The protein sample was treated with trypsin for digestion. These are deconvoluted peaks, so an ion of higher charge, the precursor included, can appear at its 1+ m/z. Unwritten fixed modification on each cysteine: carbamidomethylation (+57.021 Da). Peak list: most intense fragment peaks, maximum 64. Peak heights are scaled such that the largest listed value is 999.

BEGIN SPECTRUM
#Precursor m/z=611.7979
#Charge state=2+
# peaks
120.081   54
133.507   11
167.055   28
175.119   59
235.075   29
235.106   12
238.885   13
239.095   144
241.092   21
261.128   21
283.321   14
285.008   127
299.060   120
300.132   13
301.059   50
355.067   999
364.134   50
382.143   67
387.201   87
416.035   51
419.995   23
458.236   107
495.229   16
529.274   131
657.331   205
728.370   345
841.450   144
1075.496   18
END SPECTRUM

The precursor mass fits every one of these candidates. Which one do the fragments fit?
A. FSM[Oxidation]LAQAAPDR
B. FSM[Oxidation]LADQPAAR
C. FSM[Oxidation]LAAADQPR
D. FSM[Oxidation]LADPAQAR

Candidate A.

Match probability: 0.99
Fragment matches: 175.119 [y1], 387.201 [y3], 458.236 [y4], 529.274 [y5], 657.331 [y6], 728.370 [y7], 841.450 [y8], 235.106 [b2], 382.143 [b3], 495.229 [b4], 364.134 [b3-H2O], 235.075 [int SM[Oxidation]], 261.128 [int M[Oxidation]L], 120.081 [Imm-F]